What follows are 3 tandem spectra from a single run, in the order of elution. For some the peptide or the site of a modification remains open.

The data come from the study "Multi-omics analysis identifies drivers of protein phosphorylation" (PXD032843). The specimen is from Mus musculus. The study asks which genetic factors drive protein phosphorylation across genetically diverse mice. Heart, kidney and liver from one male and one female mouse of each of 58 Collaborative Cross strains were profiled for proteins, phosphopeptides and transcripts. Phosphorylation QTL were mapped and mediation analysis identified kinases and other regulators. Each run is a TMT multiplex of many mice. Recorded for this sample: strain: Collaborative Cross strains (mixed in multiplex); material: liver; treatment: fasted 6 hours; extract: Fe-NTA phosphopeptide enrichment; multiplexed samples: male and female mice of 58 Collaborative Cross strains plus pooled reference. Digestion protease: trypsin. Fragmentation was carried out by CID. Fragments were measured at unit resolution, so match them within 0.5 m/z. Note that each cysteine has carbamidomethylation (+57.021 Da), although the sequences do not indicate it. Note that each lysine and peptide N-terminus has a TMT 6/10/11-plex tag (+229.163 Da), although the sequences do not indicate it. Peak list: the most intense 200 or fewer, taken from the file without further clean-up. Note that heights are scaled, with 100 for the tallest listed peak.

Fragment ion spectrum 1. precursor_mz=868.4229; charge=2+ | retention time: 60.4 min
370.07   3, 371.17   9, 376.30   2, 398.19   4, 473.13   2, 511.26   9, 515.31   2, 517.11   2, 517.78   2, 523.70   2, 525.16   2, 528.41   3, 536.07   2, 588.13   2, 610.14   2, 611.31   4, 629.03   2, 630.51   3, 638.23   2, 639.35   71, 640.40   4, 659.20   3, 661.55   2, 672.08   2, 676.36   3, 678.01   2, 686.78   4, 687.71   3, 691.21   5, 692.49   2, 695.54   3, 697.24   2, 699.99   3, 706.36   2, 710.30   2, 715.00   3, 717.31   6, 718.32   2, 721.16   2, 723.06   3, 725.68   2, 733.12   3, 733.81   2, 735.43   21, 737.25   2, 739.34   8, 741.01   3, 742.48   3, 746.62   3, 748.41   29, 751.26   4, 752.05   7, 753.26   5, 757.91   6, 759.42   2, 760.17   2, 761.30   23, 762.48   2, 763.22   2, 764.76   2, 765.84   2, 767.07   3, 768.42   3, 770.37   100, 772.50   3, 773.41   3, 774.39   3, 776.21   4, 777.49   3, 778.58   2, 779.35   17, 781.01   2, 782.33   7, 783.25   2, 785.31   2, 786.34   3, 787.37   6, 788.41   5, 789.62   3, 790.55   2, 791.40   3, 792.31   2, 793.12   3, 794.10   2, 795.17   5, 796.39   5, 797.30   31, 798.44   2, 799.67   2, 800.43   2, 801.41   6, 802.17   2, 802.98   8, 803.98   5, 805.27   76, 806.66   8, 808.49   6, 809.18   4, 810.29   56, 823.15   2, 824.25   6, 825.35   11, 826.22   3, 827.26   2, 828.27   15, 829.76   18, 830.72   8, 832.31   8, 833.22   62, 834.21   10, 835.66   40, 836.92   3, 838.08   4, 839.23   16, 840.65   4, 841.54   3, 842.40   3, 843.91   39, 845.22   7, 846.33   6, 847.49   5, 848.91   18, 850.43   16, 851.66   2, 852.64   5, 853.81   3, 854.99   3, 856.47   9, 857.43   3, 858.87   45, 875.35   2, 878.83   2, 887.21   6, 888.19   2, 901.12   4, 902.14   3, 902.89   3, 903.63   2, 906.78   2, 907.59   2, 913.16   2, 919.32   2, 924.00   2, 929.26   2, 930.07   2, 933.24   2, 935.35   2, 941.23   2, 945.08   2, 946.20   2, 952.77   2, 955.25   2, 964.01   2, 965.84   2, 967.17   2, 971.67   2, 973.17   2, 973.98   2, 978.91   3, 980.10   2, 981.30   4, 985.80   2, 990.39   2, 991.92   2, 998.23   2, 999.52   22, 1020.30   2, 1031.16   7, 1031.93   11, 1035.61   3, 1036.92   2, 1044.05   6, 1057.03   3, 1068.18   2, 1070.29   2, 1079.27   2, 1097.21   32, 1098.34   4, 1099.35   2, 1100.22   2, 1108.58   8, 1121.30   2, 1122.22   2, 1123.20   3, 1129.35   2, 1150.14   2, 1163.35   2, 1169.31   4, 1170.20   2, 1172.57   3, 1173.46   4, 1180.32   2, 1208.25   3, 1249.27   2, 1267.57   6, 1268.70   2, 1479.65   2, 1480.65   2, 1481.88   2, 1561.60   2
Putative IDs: no confident match

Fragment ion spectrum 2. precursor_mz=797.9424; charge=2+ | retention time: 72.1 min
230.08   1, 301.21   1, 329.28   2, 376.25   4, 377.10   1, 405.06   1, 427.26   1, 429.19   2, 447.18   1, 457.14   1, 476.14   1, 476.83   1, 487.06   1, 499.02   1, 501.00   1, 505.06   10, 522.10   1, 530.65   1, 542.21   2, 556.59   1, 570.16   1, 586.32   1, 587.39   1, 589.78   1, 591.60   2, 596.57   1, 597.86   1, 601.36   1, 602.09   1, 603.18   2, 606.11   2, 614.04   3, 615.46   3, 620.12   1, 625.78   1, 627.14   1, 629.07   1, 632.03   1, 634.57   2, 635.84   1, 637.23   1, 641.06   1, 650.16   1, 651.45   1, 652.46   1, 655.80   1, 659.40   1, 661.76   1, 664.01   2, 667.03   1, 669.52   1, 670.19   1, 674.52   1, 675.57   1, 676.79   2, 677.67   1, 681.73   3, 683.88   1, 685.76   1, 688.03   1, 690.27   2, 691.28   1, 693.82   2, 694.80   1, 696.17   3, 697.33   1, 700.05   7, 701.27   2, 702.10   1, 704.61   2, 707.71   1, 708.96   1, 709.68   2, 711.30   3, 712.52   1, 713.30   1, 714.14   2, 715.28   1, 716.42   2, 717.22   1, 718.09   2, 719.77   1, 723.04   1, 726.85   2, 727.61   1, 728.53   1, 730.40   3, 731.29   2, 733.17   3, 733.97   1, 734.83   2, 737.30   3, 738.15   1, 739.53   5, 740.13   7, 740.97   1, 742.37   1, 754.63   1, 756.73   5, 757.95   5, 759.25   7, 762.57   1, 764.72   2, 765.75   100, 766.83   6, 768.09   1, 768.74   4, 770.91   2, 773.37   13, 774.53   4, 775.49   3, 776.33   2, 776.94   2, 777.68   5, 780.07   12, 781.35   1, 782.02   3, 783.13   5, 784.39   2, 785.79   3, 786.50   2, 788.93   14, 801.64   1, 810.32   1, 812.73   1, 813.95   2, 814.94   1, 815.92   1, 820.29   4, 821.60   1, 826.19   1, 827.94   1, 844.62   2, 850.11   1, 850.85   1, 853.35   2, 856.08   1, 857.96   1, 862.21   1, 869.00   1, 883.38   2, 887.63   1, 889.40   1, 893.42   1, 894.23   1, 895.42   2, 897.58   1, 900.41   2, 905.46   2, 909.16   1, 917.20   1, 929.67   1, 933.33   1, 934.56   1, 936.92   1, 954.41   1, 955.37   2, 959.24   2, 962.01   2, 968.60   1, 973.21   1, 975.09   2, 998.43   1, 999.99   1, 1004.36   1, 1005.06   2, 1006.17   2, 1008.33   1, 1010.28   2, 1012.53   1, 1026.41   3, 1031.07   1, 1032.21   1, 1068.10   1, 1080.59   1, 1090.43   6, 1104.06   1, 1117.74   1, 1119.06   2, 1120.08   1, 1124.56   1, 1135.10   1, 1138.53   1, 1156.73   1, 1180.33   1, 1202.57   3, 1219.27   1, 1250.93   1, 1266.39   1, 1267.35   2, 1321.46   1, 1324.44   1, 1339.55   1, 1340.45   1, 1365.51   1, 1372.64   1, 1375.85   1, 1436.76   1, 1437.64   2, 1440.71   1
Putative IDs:
  VM[Oxidation]IGESIDEK | 0.80
  other | 0.20
Labelled peaks: {"788.93": "precursor-18^2", "505.06": "y2", "1090.43": "b8", "376.25": "y1", "820.29": "y5", "733.17": "y4", "733.97": "y4 isotope", "377.10": "y1 isotope"}

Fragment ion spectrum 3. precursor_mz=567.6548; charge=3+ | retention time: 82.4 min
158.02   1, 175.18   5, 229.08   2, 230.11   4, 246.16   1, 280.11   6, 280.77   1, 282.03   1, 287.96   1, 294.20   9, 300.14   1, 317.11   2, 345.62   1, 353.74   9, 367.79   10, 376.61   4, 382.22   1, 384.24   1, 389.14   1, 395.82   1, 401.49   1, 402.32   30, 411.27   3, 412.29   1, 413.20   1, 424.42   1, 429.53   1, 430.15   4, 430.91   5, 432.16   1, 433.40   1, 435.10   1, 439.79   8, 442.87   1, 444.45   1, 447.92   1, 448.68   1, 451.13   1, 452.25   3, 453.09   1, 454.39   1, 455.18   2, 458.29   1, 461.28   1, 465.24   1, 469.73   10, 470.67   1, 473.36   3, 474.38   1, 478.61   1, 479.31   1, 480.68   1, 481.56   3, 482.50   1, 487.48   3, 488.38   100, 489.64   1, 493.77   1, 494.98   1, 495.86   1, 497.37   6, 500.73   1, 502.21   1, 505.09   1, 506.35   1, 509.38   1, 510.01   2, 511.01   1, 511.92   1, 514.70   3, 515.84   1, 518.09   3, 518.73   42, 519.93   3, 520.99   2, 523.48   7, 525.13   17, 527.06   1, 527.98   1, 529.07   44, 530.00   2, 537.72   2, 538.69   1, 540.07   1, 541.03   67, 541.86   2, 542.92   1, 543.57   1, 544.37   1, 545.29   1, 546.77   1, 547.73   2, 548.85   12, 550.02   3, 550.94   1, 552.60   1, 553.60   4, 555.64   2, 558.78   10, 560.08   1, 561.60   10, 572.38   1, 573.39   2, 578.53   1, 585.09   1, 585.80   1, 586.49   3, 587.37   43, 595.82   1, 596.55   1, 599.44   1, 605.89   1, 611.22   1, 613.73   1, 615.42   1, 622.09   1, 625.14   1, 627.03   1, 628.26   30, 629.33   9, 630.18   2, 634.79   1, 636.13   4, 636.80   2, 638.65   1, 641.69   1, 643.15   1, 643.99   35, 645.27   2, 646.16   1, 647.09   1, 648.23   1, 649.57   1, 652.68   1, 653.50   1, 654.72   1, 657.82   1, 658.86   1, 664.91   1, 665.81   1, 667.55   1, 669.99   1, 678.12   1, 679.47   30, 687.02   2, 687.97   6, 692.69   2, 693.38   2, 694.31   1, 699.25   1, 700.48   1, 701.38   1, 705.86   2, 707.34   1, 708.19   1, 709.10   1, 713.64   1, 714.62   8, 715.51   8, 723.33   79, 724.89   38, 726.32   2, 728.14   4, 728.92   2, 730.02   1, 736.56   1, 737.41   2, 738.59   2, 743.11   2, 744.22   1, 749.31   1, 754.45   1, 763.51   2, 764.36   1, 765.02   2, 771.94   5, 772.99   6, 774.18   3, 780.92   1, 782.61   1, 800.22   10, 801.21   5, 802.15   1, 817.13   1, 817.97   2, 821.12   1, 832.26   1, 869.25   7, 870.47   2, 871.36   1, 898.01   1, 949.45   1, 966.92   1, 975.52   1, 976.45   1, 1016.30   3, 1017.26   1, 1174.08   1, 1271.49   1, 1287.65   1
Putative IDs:
  KFS[Phospho]GDVVLAAR | 0.95
Labelled peaks: {"488.38": "b5-98^2", "529.07": "y5", "587.37": "b1 or b7-98^2", "643.99": "b8-98^2", "628.26": "y6", "402.32": "b3-98^2", "679.47": "b9-98^2", "548.85": "y10-18^2", "561.60": "precursor-18^3", "800.22": "y8", "367.79": "b2^2", "629.33": "y6 isotope", "294.20": "b1^2", "714.62": "b10-98^2", "869.25": "y9-98", "430.91": "b4-98^2", "801.21": "y8 isotope", "636.13": "b7^2", "430.15": "y4", "1016.30": "y10-98", "530.00": "y5 isotope", "692.69": "b8^2", "1017.26": "y10-98 isotope"}